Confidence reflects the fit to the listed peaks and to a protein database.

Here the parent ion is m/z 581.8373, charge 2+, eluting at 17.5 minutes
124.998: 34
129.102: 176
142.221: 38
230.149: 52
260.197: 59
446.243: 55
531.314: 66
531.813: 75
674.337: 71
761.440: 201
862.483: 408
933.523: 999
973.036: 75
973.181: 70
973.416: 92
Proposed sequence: TKATSTEIAIK
Confidence: 99%
Other candidates: none
Mods: none; Precursor error: -0.4 ppm; Bond coverage: 5 of 10; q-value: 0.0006; From protein: Dynein heavy chain (SS50377_11139, V6M597); Position in protein: 1658-1668; Protein's organism: Spironucleus salmonicida; Neutral mass: 1161.660 Da; Order not fixed by the main ion series: S5-A9, I10-K11
Annotated peaks:
129.10,y1-H2O
230.15,b2
260.20,y2
531.31,y10^2+
531.81,y10^2+ isotope
761.44,y7
862.48,y8
933.52,y9

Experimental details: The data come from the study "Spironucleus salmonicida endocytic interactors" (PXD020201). Sample from Spironucleus salmonicida. Conditions of this sample: extract: native anti-HA co-immunoprecipitation eluate. The sample was digested using trypsin. Instrument: Orbitrap Fusion Lumos.